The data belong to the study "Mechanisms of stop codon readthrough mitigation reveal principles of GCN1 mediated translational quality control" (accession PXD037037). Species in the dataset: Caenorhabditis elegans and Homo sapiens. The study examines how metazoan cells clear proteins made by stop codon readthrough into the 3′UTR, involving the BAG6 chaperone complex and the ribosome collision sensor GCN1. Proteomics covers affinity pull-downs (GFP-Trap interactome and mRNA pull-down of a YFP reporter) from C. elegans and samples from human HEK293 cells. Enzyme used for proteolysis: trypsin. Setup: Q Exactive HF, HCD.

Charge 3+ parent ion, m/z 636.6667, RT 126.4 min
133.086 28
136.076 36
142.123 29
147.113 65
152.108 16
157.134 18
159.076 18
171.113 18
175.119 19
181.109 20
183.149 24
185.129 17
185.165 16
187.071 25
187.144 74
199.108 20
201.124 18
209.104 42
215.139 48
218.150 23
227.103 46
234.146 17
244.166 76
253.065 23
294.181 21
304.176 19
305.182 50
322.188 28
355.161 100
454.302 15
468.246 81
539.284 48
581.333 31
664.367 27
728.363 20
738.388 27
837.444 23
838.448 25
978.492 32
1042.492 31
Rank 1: LTPEQLAIGEQM[+15.9949]IYSAK
Certainty: 0.99
Mods: oxidation on M12; Chemical formula: C84H138N20O28S; Explained intensity: 54%; Protein: Putative rRNA methyltransferase (CELE_H06I04.3, Q9N5N9)
Labelled peaks: 136.076 = imm Y, 147.113 = y1, 187.144 = a2, 201.124 = y2-NH3, 215.139 = b2, 218.150 = y2, 294.181 = b3-H2O, 305.182 = y3, 355.161 = internal PEQ, 468.246 = y4, 539.284 = internal PEQLA, 581.333 = y5, 664.367 = b6-H2O, 728.363 = y6, 978.492 = y9-CH4SO, 1042.492 = y9